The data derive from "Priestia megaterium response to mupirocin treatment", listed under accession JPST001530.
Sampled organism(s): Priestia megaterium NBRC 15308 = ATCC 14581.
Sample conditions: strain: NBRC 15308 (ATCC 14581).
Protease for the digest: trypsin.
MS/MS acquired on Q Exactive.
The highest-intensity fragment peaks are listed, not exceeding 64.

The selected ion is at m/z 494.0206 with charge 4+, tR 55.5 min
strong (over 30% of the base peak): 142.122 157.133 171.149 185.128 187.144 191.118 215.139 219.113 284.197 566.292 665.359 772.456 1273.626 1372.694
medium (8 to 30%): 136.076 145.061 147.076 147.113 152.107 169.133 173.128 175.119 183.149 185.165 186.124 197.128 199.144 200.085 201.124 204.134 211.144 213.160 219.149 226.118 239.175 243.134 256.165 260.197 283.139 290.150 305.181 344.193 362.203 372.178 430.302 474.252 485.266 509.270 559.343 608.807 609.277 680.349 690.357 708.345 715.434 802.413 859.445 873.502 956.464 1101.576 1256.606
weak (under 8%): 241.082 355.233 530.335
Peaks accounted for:
- y1+, 147.113
- y2+, 204.134
- y3+, 305.181
- y4+, 362.203
- y5+, 509.270
- y6+, 566.292
- y7+, 665.359
- y8+, 802.413
- y9+, 859.445
- y11+, 1101.576
- y12++, 608.807
- y13+, 1273.626
- y14+, 1372.694
- b2+, 219.113
- b3+, 290.150
- y2-H2O+, 186.124
- y4-H2O+, 344.193
- y10-NH3+, 956.464
- y13-NH3+, 1256.606
- a2+, 191.118
- int. AAL, 256.165
- int. ALV, 284.197
- int. AALV, 355.233
Top candidate: FAALVVVGDKNGHVGFGTGK (prob. 99%)
Modifications: none; Formula: C90H141N25O25; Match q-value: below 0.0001; Source protein: Small ribosomal subunit protein uS5 (rpsE, A0A0B6AGQ3); Residues: 33-52; Species: Priestia megaterium; Precursor neutral mass: 1972.053 Da; Stretches of unproven order: F1-A2, L4-V6, K10-N11